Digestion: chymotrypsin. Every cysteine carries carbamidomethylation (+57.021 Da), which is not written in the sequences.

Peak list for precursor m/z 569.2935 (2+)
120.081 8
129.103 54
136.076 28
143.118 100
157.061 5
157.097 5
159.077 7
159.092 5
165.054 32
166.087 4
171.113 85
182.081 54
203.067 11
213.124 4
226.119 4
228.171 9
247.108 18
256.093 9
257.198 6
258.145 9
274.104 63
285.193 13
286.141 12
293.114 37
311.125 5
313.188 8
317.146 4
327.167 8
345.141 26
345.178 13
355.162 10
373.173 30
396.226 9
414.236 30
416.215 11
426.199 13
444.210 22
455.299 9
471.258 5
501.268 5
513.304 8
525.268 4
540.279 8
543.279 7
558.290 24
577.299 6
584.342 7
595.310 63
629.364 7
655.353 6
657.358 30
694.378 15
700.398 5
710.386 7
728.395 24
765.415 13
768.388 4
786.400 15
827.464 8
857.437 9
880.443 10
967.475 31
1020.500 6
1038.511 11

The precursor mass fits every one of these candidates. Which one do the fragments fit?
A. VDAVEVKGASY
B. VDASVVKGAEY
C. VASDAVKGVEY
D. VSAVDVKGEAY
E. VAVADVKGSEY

C, i.e. VASDAVKGVEY.

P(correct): 99%
Annotated peaks: 182.081 = y1 | 311.125 = y2 | 595.310 = y5 | 694.378 = y6 | 765.415 = y7 | 880.443 = y8 | 967.475 = y9 | 1038.511 = y10 | 171.113 = b2 | 258.145 = b3 | 373.173 = b4 | 444.210 = b5 | 543.279 = b6 | 728.395 = b8 | 827.464 = b9 | 414.236 = b9++ | 293.114 = y2-H2O | 577.299 = y5-H2O | 1020.500 = y10-H2O | 355.162 = b4-H2O | 426.199 = b5-H2O | 525.268 = b6-H2O | 710.386 = b8-H2O | 143.118 = a2 | 345.178 = a4 | 416.215 = a5 | 700.398 = a8 | 129.103 = internal-GV-CO | 157.097 = internal-GV | 159.077 = internal-AS | 203.067 = internal-SD | 228.171 = internal-VK | 256.093 = internal-ASD-H2O | 274.104 = internal-ASD | 285.193 = internal-VKG | 286.141 = internal-DAV | 345.141 = internal-ASDA | 136.076 = Imm-Y